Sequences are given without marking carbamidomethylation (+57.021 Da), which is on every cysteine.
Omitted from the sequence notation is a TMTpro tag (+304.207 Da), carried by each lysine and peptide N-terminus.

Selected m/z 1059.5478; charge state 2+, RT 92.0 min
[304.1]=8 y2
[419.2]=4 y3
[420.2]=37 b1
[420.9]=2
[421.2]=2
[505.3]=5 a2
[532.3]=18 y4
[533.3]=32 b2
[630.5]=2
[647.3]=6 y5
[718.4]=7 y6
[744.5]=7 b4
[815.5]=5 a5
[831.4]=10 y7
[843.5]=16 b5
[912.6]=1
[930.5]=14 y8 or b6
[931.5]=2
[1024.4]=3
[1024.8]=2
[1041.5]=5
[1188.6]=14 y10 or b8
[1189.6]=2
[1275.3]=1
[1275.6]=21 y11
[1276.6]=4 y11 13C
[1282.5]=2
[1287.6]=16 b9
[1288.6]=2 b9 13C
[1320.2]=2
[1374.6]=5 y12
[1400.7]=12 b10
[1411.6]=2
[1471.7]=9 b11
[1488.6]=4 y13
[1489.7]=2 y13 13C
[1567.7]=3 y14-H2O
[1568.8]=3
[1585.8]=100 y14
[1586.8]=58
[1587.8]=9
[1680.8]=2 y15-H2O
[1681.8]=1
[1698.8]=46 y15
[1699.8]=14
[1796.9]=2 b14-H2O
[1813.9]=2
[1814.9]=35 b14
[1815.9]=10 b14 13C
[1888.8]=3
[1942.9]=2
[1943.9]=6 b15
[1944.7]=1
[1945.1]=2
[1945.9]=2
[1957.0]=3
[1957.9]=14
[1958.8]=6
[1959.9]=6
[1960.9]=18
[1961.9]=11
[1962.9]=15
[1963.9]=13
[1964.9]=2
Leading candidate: DIPNVSEEVLADLDER
Posterior probability: 0.99
Elemental formula: C84[13C]7H149N21[15N]2O34
Theoretical neutral mass: 2117.0813 Da
Precursor error: -0.1 ppm
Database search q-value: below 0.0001
Source protein: DNA-directed RNA polymerase subunit beta (rpoB, A0A291QE99)
Location: 758-773

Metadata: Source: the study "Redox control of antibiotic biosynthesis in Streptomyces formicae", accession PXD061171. The sample originates from Streptomyces formicae. Proteins were proteolysed with trypsin. Acquired on Orbitrap Eclipse with CID. Fragment masses are of low resolution, good to about 0.5 m/z.